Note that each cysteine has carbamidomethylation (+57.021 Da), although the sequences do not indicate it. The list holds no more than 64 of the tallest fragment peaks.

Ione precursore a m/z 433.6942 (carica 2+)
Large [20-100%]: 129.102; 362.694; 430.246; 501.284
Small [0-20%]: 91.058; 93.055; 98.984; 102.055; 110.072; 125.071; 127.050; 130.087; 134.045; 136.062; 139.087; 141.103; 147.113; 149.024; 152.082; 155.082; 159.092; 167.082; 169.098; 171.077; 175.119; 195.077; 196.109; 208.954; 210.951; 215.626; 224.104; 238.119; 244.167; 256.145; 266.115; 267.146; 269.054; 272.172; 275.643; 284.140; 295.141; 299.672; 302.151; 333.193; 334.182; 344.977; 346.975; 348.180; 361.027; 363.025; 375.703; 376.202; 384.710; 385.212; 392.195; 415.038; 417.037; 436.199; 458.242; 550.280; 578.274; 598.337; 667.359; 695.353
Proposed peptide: TS[Phospho]PAPWK, very strong, 98%
Formula: C37H56N9O13P
Calculated mass: 865.3735 Da
Mass error: +0.4 ppm
Cleavages seen: 5 of 6
Order taken from the database: T1-S2
Ions assigned: 430.246 y3; 501.284 y4; 129.102 y1-H2O; 147.113 y1; 598.337 y5; 171.077 b2-H3PO4; 130.087 y1-NH3; 269.054 b2; 333.193 y2; 384.710 parent-H3PO4++; 667.359 y6-H3PO4; 159.092 W immonium; 299.672 y5++; 334.182 y6-H3PO4++

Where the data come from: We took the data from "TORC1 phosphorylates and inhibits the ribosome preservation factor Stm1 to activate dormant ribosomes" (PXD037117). Species in the dataset: Saccharomyces cerevisiae and Homo sapiens. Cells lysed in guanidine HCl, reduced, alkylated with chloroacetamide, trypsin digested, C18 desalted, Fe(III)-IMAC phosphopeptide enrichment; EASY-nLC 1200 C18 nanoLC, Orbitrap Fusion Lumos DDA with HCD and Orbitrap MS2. Recorded on Orbitrap Fusion Lumos.